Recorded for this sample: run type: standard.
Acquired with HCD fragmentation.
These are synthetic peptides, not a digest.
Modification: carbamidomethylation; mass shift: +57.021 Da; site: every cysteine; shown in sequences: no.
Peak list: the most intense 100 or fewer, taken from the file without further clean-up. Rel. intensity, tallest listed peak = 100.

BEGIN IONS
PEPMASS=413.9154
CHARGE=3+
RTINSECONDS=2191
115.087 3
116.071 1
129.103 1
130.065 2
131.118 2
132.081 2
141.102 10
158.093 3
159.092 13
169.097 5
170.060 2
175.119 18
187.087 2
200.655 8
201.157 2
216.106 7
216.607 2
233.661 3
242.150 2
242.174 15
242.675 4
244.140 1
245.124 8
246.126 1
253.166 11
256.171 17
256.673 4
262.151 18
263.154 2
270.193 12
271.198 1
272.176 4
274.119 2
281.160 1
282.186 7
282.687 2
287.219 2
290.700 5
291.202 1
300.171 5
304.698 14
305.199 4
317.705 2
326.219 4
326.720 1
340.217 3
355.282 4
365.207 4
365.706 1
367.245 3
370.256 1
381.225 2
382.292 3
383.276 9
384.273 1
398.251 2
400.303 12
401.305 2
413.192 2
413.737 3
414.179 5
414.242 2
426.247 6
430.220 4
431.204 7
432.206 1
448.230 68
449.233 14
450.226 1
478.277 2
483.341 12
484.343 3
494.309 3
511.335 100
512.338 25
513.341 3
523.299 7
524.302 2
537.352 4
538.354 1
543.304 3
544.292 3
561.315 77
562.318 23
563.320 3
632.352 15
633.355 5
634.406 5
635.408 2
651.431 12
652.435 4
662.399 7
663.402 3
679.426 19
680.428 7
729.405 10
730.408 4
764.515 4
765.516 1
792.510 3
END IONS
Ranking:
  LRIQPALWSR, very strong, 99%
Mods: none | Formula: C57H94N18O13 | Calculated mass: 1238.7248 Da | Precursor error: -0.3 ppm | Matched intensity: 82%
Marked peaks:
141.102 → int PA-CO
158.093 → y1-NH3
159.092 → imm. W
169.097 → int PA
175.119 → y1
216.106 → y3-NH3²⁺
216.607 → y3-NH3²⁺ 13C
242.150 → int IQ
244.140 → y2-H2O
245.124 → y2-NH3
246.126 → int WS-CO
253.166 → b2-NH3
256.171 → b4²⁺
256.673 → b4²⁺ 13C
262.151 → y2
263.154 → y2 13C
270.193 → b2
271.198 → b2 13C
272.176 → int LW-CO
274.119 → int WS
281.160 → y4²⁺
300.171 → int LW
304.698 → b5²⁺
305.199 → b5²⁺ 13C
340.217 → b6²⁺
355.282 → a3
365.207 → y6²⁺
365.706 → y6²⁺ 13C
383.276 → b3
398.251 → int RIQ
430.220 → y3-H2O
431.204 → y3-NH3
432.206 → y3-NH3 13C
448.230 → y3
449.233 → y3 13C
483.341 → a4
484.343 → a4 13C
494.309 → b4-NH3
511.335 → b4
512.338 → b4 13C
513.341 → b4 13C2
543.304 → y4-H2O
544.292 → y4-NH3
561.315 → y4
562.318 → y4 13C
563.320 → y4 13C2
632.352 → y5
633.355 → y5 13C
651.431 → a6
652.435 → a6 13C
662.399 → b6-NH3
663.402 → b6-NH3 13C
679.426 → b6
680.428 → b6 13C
729.405 → y6
730.408 → y6 13C
764.515 → a7
765.516 → a7 13C
792.510 → b7